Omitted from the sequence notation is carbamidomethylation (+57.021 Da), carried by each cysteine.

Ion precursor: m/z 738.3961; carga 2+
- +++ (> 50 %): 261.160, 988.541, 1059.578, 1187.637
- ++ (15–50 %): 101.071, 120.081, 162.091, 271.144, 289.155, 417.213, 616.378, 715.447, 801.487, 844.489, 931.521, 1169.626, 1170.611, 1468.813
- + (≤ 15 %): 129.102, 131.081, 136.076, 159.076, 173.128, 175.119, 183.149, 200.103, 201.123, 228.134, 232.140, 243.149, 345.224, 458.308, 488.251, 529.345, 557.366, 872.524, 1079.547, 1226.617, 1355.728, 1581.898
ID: [Acetyl]-FVQAGSEVSALLGR (70%)
Precursor neutral mass: 1474.778 Da
Peak identities:
1059.578 → y11+
988.541 → y10+
1187.637 → y12+
261.160 → a2+
162.091 → a1+
120.081 → immonium F
1169.626 → y12-H2O+
289.155 → b2+
417.213 → b3+
1170.611 → y12-NH3+
616.378 → y6+
931.521 → y9+
715.447 → y7+
271.144 → b2-H2O+
101.071 → immonium Q
844.489 → y8+
175.119 → y1+
232.140 → y2+
488.251 → b4+
345.224 → y3+
131.081 → SA-CO internal
200.103 → QA internal
228.134 → VQ internal
529.345 → y5+
159.076 → SA internal
458.308 → y4+

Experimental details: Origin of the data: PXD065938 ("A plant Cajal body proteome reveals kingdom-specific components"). The sample material stems from Nicotiana benthamiana. The sample: material: leaf nuclear fractions and isolated Cajal bodies; extract: fluorescence-activated sorted nuclei and particles, crosslink reversed; method: label-free, Orbitrap Exploris 480, top20 HCD; pooled peak list. The peptides result from digestion with trypsin. The software merged each recognised isotope cluster into one peak at charge 1.